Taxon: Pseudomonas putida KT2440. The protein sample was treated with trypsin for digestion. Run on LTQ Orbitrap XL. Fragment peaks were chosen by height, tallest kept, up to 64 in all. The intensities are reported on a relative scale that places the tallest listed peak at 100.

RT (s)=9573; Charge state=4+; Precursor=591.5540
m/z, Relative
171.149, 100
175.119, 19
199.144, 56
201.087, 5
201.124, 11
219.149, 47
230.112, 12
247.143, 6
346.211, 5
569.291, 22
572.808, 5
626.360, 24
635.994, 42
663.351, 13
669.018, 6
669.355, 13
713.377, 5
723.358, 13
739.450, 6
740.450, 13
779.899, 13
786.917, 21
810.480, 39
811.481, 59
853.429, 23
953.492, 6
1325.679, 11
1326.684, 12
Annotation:
- y1, 175.119
- y9²⁺, 572.808
- y12²⁺, 723.358
- y13²⁺, 779.899
- y14²⁺, 853.429
- y14³⁺, 569.291
- y16²⁺, 953.492
- y16³⁺, 635.994
- y17³⁺, 669.018
- b3, 230.112
- y17³⁺ 13C, 669.355
Match: TGAEVSLFIDADERQIEASRR (90%)
Monoisotopic mass: 2362.1877 Da; Precursor mass error: -0.3 ppm; Intensity explained: 29%; Bond coverage: 8 of 20; Taxon: Pseudomonas putida